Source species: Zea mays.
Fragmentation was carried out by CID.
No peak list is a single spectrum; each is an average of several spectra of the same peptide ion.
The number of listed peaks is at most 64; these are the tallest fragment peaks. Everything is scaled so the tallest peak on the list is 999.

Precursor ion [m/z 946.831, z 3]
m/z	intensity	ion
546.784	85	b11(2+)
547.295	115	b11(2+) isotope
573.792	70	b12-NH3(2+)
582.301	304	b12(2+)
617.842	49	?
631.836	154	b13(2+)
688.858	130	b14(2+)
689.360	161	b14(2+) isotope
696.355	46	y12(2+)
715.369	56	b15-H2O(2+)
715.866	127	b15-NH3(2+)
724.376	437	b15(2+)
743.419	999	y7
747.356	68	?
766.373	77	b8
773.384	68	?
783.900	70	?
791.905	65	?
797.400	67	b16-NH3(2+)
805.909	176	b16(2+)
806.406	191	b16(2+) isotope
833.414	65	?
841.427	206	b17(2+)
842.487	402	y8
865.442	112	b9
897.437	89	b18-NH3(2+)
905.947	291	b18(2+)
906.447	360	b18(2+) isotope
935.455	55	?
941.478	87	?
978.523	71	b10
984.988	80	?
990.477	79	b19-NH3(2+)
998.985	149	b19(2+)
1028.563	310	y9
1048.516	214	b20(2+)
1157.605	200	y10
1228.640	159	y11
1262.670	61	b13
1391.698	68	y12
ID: QHAGTVTAVLNAVNAYAEWVPVTDLAK
Assignment confidence: 99%
PTMs: none | Elemental formula: C128H200N34O39 | Theoretical neutral mass: 2837.4712 Da | Intensity explained: 91% | Cleavages seen: 13 of 26